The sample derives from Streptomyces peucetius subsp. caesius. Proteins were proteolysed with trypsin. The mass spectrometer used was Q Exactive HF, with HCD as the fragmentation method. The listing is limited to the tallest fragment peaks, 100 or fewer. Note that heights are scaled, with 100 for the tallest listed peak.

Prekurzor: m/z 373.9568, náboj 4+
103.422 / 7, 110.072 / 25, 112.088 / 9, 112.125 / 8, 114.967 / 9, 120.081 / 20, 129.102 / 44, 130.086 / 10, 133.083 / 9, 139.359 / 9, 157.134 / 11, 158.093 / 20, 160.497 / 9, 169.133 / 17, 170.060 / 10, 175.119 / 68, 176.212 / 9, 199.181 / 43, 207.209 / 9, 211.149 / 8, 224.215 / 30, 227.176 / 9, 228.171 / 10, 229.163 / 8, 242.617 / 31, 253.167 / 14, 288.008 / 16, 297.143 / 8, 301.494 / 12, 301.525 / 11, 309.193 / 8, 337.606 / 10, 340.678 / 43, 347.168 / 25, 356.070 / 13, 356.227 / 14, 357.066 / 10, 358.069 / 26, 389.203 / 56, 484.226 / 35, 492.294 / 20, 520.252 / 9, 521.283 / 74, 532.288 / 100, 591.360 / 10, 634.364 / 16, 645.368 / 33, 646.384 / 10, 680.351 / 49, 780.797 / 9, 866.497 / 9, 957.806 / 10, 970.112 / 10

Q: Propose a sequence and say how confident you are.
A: LRFDLAPPVHGDR, 99%

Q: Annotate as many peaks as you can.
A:
  175.119 y1
  347.168 y3
  484.226 y4
  242.617 y4^2+
  680.351 y6
  340.678 y6^2+
  389.203 y7^2+
  532.288 b4
  645.368 b5
  158.093 y1-NH3
  253.167 b2-NH3
  110.072 imm H
  112.088 imm R-NH3
  120.081 imm F

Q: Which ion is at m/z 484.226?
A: The identity of the m/z 484.226 peak is y4: the last 4 residues (HGDR), charge 1+.

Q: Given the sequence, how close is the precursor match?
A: Using the theoretical m/z of 373.9559, one obtains an error of +2.3 ppm.

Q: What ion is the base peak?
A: mz=532.288; ion=b4; description=the first 4 residues (LRFD), charge 1+